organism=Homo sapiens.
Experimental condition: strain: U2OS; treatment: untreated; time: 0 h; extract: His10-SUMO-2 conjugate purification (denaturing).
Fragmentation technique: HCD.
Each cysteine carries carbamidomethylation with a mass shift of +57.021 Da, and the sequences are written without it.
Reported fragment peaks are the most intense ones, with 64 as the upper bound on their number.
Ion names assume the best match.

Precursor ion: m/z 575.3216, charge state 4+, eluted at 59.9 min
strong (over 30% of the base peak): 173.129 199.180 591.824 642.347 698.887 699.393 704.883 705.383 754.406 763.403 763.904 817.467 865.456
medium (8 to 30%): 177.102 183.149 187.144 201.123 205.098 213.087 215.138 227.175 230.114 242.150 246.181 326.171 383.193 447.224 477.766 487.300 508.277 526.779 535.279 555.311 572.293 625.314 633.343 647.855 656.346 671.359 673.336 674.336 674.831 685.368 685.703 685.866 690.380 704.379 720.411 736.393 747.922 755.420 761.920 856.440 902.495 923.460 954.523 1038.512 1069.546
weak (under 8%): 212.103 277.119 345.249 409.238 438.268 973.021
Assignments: 246.181: y2 +VK; 345.249: y3 +V; 173.129: y3^2; 720.411: y6 +HTH; 817.467: y7 +P; 409.238: y7^2; 954.523: y8 +H; 477.766: y8^2; 1069.546: y9 +D; 535.279: y9^2; 591.824: y10^2 +I; 642.347: y11^2 +T; 698.887: y12^2 +L; 763.403: y13^2 +E; 865.456: y15^2 +GF; 227.175: b2 +IL; 902.495: b8; 633.343: y11-H2O^2; 690.380: y12-NH3^2; 754.406: y13-H2O^2; 856.440: y15-H2O^2; 438.268: b4-H2O; 199.180: a2; 177.102: GF-CO internal; 187.144: TL-CO internal; 205.098: GF internal; 212.103: QT-H2O internal; 215.138: TL internal; 230.114: QT internal; 242.150: LQ internal; 277.119: FE internal; 447.224: LGFE internal; 572.293: PHTHV internal; 671.359: PHTHVV internal; 699.393: y12^2+i; 763.904: y13^2+i
Best hit: ILQTLGFELTIDHPHTHVVK 99%
Formula: C106H168N28O29
Monoisotopic mass: 2297.2532 Da
Bond coverage: 12 of 19
Source protein: Cyclin-T1 (CCNT1, O60563)
Measured neutral mass: 2297.257 Da
Residues whose order the peaks leave open: Q3-L5, G6-F7, H15-H17, V19-K20